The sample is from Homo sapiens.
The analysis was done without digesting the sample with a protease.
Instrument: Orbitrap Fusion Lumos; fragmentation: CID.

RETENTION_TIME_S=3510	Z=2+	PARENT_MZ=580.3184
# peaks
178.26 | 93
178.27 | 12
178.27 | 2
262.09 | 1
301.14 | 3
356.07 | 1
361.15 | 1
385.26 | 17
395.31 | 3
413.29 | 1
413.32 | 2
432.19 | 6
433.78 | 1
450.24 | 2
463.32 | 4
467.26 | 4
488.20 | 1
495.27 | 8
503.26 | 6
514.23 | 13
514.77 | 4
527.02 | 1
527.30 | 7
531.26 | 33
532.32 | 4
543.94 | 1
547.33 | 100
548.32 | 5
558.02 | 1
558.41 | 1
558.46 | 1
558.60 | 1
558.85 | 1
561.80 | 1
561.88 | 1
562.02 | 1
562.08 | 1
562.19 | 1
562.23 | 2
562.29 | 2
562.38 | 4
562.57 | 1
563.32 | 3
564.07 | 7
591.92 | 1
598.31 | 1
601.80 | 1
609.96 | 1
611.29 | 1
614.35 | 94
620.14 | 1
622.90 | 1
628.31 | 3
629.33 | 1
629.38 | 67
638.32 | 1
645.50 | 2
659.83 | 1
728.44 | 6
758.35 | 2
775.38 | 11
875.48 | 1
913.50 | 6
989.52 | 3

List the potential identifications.
AVNM[+15.9949]VPFPRL (0.99)

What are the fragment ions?
361.15 (internal VNM[+15.9949]), 385.26 (y3), 432.19 (b4), 467.26 (b5-CH4SO), 495.27 (y8^2), 503.26 (a5), 514.23 (b5-NH3), 514.77 (b9^2), 531.26 (b5), 532.32 (y4), 548.32 (precursor-CH4SO^2), 611.29 (b6-NH3), 628.31 (b6), 629.38 (y5), 728.44 (y6), 758.35 (b7-NH3), 775.38 (b7), 875.48 (y7), 989.52 (y8)

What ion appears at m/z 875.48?
You are looking at y7 at m/z 875.48, which corresponds to the last 7 residues (MVPFPRL), charge 1+.

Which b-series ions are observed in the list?
b4, b5, b6, b7 and b9.